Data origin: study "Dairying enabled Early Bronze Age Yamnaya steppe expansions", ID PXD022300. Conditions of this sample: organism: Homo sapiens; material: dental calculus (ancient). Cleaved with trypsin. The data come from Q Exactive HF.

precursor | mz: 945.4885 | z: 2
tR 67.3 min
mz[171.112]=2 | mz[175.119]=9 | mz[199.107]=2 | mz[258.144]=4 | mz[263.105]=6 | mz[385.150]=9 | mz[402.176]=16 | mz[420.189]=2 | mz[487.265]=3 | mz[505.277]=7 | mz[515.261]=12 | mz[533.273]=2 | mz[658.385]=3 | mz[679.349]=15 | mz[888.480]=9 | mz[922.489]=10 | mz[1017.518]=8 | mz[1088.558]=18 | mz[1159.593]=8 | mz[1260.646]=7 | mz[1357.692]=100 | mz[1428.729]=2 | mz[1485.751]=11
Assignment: GLSFGAPTAAETELAEAVR
Assignment confidence: confident
Modifications: none
Chemical formula: C82H132N22O29
Precursor mass error: +5.0 ppm
Intensity explained: 82%
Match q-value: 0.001
Stretches of unproven order: G1-L2, T12-E13, L14-V18
Peak annotations: y_1 175.119; y_6 658.385; y_8 888.480; y_9 1017.518; y_10 1088.558; y_11 1159.593; y_12 1260.646; y_13 1357.692; y_13++ 679.349; y_14 1428.729; y_15 1485.751; b_2 171.112; b_3 258.144; b_6 533.273; b_6-H2O 515.261; a_6 505.277; internal PT 199.107